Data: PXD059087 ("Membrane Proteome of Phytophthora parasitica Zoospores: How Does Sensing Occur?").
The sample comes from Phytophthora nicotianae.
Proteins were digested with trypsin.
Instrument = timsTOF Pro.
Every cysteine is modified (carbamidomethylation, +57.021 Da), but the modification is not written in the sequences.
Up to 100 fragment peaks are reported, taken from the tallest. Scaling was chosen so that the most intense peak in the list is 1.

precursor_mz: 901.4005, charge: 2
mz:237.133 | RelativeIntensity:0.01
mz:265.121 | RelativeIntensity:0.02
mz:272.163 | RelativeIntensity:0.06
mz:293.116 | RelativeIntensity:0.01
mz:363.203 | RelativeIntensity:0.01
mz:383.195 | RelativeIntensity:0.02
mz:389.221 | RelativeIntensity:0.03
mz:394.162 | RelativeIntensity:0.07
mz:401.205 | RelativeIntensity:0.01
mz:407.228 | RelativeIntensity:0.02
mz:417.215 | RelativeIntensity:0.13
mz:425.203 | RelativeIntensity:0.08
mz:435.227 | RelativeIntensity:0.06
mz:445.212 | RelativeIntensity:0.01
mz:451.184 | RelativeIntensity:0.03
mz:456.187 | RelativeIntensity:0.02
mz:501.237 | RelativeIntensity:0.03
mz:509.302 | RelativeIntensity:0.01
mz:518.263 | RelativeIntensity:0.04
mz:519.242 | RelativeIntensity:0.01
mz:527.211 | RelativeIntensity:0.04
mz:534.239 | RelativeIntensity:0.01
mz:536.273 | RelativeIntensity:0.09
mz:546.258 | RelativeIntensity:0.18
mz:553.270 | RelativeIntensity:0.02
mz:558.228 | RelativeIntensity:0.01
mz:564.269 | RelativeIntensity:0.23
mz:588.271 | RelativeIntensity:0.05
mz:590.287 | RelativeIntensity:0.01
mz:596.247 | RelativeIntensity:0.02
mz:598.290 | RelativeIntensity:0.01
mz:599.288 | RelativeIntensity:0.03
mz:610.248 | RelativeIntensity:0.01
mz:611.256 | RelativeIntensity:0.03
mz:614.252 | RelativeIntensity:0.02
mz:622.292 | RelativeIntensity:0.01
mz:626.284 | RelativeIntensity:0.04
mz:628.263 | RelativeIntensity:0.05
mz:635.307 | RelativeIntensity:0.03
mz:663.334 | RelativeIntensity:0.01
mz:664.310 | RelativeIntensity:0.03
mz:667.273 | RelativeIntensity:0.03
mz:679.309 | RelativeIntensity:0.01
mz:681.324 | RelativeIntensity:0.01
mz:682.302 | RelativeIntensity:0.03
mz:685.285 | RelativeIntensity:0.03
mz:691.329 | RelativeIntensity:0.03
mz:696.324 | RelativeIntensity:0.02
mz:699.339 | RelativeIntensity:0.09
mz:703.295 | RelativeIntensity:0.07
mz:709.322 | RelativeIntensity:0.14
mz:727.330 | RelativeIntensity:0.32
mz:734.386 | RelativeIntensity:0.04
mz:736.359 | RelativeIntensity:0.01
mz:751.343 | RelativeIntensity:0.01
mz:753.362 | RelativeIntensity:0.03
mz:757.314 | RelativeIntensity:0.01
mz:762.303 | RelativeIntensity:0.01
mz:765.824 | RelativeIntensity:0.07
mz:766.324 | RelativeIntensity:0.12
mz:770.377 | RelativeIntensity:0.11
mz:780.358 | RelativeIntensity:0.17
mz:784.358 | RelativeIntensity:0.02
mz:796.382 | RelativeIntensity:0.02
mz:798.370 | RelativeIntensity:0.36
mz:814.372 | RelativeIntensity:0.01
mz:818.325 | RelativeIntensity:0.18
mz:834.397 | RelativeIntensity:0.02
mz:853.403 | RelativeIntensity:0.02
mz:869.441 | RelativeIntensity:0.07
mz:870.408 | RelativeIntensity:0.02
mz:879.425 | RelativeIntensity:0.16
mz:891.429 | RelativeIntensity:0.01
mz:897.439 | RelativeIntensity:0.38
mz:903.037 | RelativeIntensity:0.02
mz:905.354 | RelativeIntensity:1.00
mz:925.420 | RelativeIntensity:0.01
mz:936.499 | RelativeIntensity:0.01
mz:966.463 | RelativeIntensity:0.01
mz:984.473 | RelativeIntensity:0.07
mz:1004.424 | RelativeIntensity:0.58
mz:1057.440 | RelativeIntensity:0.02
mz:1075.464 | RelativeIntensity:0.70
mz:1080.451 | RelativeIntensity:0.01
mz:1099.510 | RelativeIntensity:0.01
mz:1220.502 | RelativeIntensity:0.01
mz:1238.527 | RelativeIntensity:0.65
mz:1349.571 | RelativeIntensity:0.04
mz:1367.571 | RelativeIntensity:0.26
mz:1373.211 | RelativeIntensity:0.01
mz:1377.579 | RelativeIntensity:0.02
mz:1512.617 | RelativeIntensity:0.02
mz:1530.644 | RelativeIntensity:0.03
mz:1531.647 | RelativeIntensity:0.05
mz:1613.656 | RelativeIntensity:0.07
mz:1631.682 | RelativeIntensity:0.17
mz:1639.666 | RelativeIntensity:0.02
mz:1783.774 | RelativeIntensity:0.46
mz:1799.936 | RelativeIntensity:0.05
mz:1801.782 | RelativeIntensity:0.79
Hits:
* GLTYEYAVSDDYYDK [99%]
Theoretical neutral mass: 1800.7730 Da; Explained intensity: 83%; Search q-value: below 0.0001; Precursor neutral mass: 1800.786 Da; Stretches of unproven order: G1-L2, Y13-K15
Fragment matches:
265.121 int TY
272.163 b3
293.116 int YE
394.162 int TYE
407.228 a4
417.215 b4-H2O
425.203 y3
435.227 b4
536.273 a5
546.258 b5-H2O
564.269 b5
588.271 y4
611.256 y10-NH3++
685.285 y5-H2O
699.339 a6
703.295 y5
709.322 b6-H2O
727.330 b6
757.314 y12-NH3++
765.824 y12++
766.324 y12++ isotope
770.377 a7
780.358 b7-H2O
798.370 b7
818.325 y6
869.441 a8
879.425 b8-H2O
897.439 b8
905.354 y7
966.463 b9-H2O
984.473 b9
1004.424 y8
1057.440 y9-H2O
1075.464 y9
1099.510 b10
1220.502 y10-H2O
1238.527 y10
1349.571 y11-H2O
1367.571 y11
1377.579 b12
1512.617 y12-H2O
1530.644 y12
1531.647 y12 isotope
1613.656 y13-H2O
1631.682 y13
1801.782 parent